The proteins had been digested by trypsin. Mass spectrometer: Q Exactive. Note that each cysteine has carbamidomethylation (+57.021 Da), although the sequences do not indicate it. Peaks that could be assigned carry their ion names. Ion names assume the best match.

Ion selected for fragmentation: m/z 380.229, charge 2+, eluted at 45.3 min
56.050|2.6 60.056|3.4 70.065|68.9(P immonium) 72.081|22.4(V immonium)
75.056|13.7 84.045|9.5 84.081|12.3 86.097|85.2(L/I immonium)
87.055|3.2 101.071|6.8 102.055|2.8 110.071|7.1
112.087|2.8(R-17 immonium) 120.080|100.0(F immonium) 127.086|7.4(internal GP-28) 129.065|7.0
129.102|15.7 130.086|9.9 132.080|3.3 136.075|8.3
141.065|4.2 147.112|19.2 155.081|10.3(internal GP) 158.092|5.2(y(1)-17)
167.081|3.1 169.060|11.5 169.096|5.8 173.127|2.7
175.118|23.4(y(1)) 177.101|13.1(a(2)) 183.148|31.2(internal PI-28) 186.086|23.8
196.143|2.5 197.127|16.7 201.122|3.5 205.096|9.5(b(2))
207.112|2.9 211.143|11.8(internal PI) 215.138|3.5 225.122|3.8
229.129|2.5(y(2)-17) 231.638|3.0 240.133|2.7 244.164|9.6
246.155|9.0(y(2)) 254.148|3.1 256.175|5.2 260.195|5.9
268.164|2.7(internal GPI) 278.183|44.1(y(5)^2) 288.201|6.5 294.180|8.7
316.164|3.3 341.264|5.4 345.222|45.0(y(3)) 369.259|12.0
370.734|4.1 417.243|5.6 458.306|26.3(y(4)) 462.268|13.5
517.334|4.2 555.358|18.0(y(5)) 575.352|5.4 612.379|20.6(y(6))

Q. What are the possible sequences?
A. FGPIVAR (prob. 99%)

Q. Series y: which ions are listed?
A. y1, y2, y3, y4, y5 and y6.

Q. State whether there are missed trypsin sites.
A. No, none.

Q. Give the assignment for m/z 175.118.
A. The peak at m/z 175.118 is y(1): the last residue (R), charge 1+.